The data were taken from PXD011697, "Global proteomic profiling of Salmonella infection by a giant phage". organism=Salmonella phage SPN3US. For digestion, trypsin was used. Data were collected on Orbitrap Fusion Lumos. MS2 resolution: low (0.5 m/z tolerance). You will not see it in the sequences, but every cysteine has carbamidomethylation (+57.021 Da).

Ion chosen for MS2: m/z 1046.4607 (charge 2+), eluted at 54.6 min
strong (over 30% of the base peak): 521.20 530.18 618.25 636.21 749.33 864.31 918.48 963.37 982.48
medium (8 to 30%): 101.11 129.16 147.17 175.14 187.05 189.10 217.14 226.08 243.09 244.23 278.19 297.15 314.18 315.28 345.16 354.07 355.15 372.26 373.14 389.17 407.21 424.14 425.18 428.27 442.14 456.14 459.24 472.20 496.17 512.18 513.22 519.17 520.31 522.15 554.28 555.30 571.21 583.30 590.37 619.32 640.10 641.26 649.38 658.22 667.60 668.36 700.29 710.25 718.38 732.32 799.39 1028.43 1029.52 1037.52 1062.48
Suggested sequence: SEQNAQGADEVVDLNN(deam)EMK [60%]; SEQNAQGADEVVDLN(deam)NEMK [40%]
The doubt is over which residue is modified.
Ions assigned, taking the likeliest candidate: y1-H2O at 129.16, y1 at 147.17, a2 at 189.10, b2 at 217.14, y2 at 278.19, b3 at 345.16, y3-H2O at 389.17, y3 at 407.21, b4-NH3 at 442.14, b4 at 459.24, b5-H2O at 512.18, b5 at 530.18, y5-H2O at 618.25, y5 at 636.21, b6-NH3 at 641.26, b6 at 658.22, y6-NH3 at 732.32, y6 at 749.33, y7 at 864.31, y8 at 963.37, precursor-H2O²⁺ at 1037.52, y9 at 1062.48